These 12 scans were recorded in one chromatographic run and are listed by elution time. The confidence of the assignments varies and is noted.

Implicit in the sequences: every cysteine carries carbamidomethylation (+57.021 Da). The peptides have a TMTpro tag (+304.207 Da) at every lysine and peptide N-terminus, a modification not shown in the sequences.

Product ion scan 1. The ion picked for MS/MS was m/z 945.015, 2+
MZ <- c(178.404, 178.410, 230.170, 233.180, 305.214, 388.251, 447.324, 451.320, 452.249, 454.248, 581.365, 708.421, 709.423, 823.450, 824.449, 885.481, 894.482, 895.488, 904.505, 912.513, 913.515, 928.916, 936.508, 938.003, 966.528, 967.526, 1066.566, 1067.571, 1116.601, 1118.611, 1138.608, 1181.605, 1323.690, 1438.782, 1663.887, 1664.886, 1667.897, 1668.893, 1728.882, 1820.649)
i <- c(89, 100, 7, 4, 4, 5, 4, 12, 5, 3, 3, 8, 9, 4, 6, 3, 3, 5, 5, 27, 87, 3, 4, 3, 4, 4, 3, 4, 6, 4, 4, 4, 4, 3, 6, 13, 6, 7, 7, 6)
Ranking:
* M(ox)IGQATAADQEK isolated at M+2 - probable
Backbone bonds with an ion: 6 of 11
Protein's organism: Homo sapiens
Neutral mass: 1888.015 Da (M+2 peak)
Stretches of unproven order: I2-A5, T6-A7, Q10-E11
Annotated peaks: 305.21 = intact tag, 451.32 = y1, 452.25 = b1, 708.42 = y3, 709.42 = y3 isotope, 823.45 = y4, 824.45 = y4 isotope, 894.48 = y5, 895.49 = y5 isotope, 1066.57 = y7, 1067.57 = y7 isotope

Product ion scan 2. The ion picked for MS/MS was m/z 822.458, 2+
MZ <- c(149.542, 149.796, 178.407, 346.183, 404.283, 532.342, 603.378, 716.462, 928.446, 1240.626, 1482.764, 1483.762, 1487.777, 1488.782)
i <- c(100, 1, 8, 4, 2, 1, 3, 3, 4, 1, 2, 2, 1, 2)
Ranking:
* VQALPTPATN(deam)GNR - likely
Neutral mass: 1642.901 Da
Annotated peaks: 346.18 = y3, 404.28 = b1, 532.34 = b2, 603.38 = b3, 716.46 = b4, 928.45 = y9, 1240.63 = y12

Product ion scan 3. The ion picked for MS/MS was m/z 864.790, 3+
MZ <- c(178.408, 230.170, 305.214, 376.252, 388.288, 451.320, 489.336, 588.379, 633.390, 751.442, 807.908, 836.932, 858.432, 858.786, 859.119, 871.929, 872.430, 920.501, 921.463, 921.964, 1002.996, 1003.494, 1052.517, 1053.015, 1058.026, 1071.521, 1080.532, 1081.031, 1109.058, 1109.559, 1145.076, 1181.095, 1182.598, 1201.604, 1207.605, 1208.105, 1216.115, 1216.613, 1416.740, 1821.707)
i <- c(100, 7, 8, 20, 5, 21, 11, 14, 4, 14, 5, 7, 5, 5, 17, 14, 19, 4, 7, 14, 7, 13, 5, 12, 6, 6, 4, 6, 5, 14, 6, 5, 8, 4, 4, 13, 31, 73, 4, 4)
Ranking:
* AIGSASEGAQSSLQEVYHK with a sodium ion in place of a proton (+21.982 Da) (unlocalised) - possible
Neutral mass: 2591.348 Da
Annotated peaks: 305.21 = intact tag, 376.25 = b1, 451.32 = y1, 489.34 = b2, 588.38 = y2, 633.39 = b4, 751.44 = y3, 836.93 = y12 2+, 858.79 = prec-H2O 3+, 859.12 = prec-NH3 3+, 920.50 = b7, 1052.52 = y17 2+, 1053.02 = y17 2+ isotope, 1071.52 = b18 2+, 1109.06 = y18 2+, 1416.74 = y9

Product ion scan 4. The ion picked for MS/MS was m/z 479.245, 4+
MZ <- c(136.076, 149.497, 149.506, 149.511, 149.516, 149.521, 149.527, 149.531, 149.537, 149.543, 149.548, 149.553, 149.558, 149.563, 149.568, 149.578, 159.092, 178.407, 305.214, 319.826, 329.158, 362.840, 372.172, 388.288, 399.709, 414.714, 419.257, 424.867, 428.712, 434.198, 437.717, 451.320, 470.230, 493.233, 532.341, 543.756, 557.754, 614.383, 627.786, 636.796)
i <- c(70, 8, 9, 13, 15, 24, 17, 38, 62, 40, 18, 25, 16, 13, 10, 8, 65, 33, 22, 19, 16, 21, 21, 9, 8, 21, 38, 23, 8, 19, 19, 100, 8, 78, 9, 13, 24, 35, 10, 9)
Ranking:
* NLQSAEEWYK plus a calcium ion in place of two protons (+37.947 Da), site not determined - probable
Protein's organism: Homo sapiens
Neutral mass: 1912.951 Da
Annotated peaks: 136.08 = imm Y, 159.09 = imm W, 305.21 = intact tag, 419.26 = b1, 451.32 = y1, 532.34 = b2, 614.38 = y2, 627.79 = y7 2+

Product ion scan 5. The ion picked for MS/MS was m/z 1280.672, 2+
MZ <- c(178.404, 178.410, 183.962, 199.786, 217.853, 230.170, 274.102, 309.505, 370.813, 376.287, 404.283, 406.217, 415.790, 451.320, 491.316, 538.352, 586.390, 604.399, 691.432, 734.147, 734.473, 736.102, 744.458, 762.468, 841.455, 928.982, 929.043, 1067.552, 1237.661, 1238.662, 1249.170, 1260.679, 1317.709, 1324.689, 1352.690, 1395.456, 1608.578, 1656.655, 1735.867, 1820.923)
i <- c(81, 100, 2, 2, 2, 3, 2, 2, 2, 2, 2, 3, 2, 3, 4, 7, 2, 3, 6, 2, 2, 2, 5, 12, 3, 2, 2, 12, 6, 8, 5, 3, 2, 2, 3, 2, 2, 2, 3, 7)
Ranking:
* VSLSAPM(ox)TTN(deam)GLPESTDSK - probable
Backbone bonds with an ion: 11 of 18
Protein's organism: Homo sapiens
Neutral mass: 2559.329 Da
Stretches of unproven order: P6-T9, G11-L12, P13-E14, S15-D17
Annotated peaks: 274.10 = int TN(deam)G, 376.29 = a1, 404.28 = b1, 451.32 = y1, 491.32 = b2, 538.35 = y2, 586.39 = b3-H2O, 604.40 = b3, 691.43 = b4, 734.47 = a5, 744.46 = b5-H2O, 762.47 = b5, 841.46 = y5, 1067.55 = y7, 1237.66 = y9, 1238.66 = y9 isotope, 1352.69 = y10

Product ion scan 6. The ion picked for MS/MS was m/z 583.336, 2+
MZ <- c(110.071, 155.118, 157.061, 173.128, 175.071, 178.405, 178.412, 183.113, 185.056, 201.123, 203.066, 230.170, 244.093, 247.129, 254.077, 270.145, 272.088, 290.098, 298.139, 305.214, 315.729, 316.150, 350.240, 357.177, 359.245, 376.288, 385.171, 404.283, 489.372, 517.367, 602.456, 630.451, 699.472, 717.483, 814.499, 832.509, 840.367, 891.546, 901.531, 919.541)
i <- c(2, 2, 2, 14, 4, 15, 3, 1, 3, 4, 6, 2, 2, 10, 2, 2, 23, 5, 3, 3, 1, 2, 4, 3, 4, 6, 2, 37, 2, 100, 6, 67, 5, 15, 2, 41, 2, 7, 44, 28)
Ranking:
* VLISDSLD - confident
Backbone bonds with an ion: 6 of 7
Protein's organism: Homo sapiens
Neutral mass: 1164.657 Da
Stretches of unproven order: L7-D8
Annotated peaks: 173.13 = int IS-CO, 175.07 = int SD-CO, 183.11 = int IS-H2O, 185.06 = int SD-H2O, 201.12 = int IS, 203.07 = int SD, 247.13 = y2, 272.09 = int SDS-H2O, 290.10 = int SDS, 305.21 = intact tag, 316.15 = y3-H2O, 376.29 = a1, 404.28 = b1, 489.37 = a2, 517.37 = b2, 602.46 = a3, 630.45 = b3, 699.47 = b4-H2O, 717.48 = b4, 814.50 = b5-H2O, 832.51 = b5, 891.55 = a6, 901.53 = b6-H2O, 919.54 = b6

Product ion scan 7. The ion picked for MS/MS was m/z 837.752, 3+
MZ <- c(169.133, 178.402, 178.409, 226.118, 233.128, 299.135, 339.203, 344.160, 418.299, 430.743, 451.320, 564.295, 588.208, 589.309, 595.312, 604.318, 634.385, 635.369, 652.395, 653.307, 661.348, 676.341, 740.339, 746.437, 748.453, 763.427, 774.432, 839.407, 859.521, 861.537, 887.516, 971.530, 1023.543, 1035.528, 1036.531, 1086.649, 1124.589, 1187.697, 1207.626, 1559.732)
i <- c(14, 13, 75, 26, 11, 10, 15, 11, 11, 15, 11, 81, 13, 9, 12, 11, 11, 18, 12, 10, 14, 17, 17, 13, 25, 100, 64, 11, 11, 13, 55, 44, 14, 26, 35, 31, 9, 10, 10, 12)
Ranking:
* GSDPLLPSNCEPVVSPSM(ox)FR isolated at M+2 - probable
Backbone bonds with an ion: 8 of 19
Protein's organism: Homo sapiens
Neutral mass: 2510.234 Da (M+2 peak)
Stretches of unproven order: G1-D3, P7-E11, P12-V13, P16-R20
Annotated peaks: 299.14 = int PSN, 564.30 = b3, 588.21 = int PSNCE, 589.31 = y5-CH4SO, 653.31 = y5, 661.35 = b4, 676.34 = y6-CH4SO, 740.34 = y6, 746.44 = a5, 774.43 = b5, 839.41 = y7, 859.52 = a6, 887.52 = b6, 971.53 = y9-CH4SO, 1035.53 = y9, 1036.53 = y9 isotope

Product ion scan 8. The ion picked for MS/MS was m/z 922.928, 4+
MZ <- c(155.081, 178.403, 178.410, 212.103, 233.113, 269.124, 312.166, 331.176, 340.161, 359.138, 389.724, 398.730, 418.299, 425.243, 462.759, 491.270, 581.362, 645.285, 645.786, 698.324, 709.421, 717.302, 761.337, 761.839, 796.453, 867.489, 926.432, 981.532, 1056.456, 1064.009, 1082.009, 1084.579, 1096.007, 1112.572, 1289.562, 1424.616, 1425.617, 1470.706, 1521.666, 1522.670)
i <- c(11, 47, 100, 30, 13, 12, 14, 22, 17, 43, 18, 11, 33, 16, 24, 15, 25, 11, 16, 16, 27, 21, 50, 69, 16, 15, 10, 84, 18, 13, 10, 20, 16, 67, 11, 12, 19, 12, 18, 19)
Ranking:
* LYQSAGGMPGGM(ox)PGGFPGGGAPPSGGASSGPTIEEVD and a sodium ion in place of a proton (+21.982 Da), position not fixed by the fragments - unlikely
* LYQSAGGMP(ox)GGMPGGFPGGGAPPSGGASSGPTIEEVD + a sodium ion in place of a proton (+21.982 Da) (site open) - unlikely
Neutral mass: 3687.683 Da
Annotated peaks (top candidate): 212.10 = int PGG, 233.11 = y2, 269.12 = int PGGG, 340.16 = int PGGGA, 359.14 = int PGGM(ox), 418.30 = b1, 581.36 = b2, 709.42 = b3, 796.45 = b4, 867.49 = b5, 981.53 = b7, 1084.58 = a8, 1112.57 = b8, 1424.62 = y15, 1425.62 = y15 isotope, 1470.71 = b12, 1521.67 = y16, 1522.67 = y16 isotope

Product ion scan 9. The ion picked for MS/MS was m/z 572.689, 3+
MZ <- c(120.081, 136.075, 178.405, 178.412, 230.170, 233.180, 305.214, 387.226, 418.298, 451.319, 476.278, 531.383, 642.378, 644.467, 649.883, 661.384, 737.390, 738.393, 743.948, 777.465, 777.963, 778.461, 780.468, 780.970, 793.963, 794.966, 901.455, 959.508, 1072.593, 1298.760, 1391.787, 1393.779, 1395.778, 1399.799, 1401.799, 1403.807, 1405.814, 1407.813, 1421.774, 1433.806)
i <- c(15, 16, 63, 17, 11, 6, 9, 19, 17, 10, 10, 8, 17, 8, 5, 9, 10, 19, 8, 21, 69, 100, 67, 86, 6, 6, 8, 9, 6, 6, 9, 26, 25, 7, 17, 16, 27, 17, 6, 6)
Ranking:
* ILIIGESGVGK plus a sodium ion in place of a proton (+21.982 Da), site not determined - possible
Neutral mass: 1715.045 Da
Annotated peaks: 305.21 = intact tag, 418.30 = b1, 451.32 = y1, 531.38 = b2, 644.47 = b3, 649.88 = y10 2+, 959.51 = y7, 1072.59 = y8, 1298.76 = y10

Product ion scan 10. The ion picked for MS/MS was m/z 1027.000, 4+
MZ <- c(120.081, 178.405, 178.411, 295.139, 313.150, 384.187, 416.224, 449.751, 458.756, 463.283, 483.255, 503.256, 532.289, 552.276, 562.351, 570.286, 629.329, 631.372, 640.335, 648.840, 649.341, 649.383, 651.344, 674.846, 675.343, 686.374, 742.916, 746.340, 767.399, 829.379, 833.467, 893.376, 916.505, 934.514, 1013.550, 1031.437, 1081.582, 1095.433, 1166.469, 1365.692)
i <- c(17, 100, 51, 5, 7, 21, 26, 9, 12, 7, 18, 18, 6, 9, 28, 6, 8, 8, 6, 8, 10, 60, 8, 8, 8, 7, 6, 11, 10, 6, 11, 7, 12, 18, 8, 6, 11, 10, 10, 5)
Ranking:
* SAVSPSTFNTSIPTNAVSVVSSVDSAQASDM(ox)GGESPGSR isolated at M+1 - probable
Backbone bonds with an ion: 12 of 38
Protein's organism: Homo sapiens
Neutral mass: 4103.971 Da (M+1 peak)
Stretches of unproven order: S1-A2, P5-S6, N9-Q27, S29-D30, G32-E34, P36-R39
Annotated peaks: 120.08 = imm F, 295.14 = int PTN-H2O, 313.15 = int PTN, 384.19 = int PTNA, 416.22 = y4, 463.28 = b2, 483.26 = int PTNAV, 503.26 = y5, 562.35 = b3, 570.29 = int PTNAVS, 631.37 = b4-H2O, 649.38 = b4, 746.34 = y8, 829.38 = y9-CH4SO, 833.47 = b6, 893.38 = y9, 916.51 = b7-H2O, 934.51 = b7, 1031.44 = y11-CH4SO, 1081.58 = b8, 1095.43 = y11, 1166.47 = y12, 1365.69 = b11-H2O

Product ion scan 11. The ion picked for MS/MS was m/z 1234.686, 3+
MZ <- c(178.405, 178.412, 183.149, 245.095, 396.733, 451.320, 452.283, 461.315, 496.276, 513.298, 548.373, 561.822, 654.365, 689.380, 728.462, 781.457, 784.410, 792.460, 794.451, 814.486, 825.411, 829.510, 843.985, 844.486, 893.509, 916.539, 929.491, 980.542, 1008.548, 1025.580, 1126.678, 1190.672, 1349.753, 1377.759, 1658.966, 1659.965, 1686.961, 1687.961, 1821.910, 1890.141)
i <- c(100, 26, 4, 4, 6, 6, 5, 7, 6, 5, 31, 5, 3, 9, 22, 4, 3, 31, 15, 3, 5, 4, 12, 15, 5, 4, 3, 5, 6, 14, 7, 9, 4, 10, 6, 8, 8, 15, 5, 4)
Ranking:
* RPQQPNPPSAPLVPGLLDQSNPLSTPM(ox)PK isolated at M+1 - probable
Backbone bonds with an ion: 13 of 28
Protein's organism: Homo sapiens
Neutral mass: 3701.036 Da (M+1 peak)
Stretches of unproven order: P2-Q4, P5-N6, P8-A10, P11-L12, P14-N21, P22-L23, P26-M27
Annotated peaks: 245.10 = int PM(ox), 396.73 = y4 2+, 451.32 = y1, 461.32 = b1, 496.28 = int PGLLD, 513.30 = b6 2+, 548.37 = y2, 561.82 = b7 2+, 689.38 = b10 2+, 728.46 = y4-CH4SO, 792.46 = y4, 794.45 = b12 2+, 814.49 = b4, 829.51 = y5-CH4SO, 843.99 = b13 2+, 844.49 = b13 2+ isotope, 893.51 = y5, 916.54 = y6-CH4SO, 980.54 = y6, 1008.55 = b6-NH3, 1025.58 = b6, 1126.68 = y8-CH4SO, 1190.67 = y8, 1349.75 = a10, 1377.76 = b10, 1658.97 = a13, 1659.97 = a13 isotope, 1686.96 = b13, 1687.96 = b13 isotope

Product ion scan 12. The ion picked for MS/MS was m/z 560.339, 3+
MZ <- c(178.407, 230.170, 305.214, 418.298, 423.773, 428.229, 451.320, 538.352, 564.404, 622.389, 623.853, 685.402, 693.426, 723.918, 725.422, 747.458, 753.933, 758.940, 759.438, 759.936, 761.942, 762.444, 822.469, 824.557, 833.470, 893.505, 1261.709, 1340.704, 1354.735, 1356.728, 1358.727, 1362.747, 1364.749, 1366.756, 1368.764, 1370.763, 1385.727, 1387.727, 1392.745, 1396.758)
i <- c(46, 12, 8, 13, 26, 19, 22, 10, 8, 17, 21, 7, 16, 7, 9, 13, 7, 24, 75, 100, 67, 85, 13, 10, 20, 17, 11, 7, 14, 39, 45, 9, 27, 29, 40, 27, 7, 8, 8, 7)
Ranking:
* ISVNDFIIK plus a sodium ion in place of a proton (+21.982 Da), site not determined - possible
Neutral mass: 1677.995 Da
Annotated peaks: 305.21 = intact tag, 418.30 = b1, 451.32 = y1, 564.40 = y2, 824.56 = y4, 1261.71 = y8

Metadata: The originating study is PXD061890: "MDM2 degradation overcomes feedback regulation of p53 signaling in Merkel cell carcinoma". Species sampled: Homo sapiens. The proteins had been digested by trypsin. Precursors were fragmented using HCD; instrument: Orbitrap Fusion Lumos.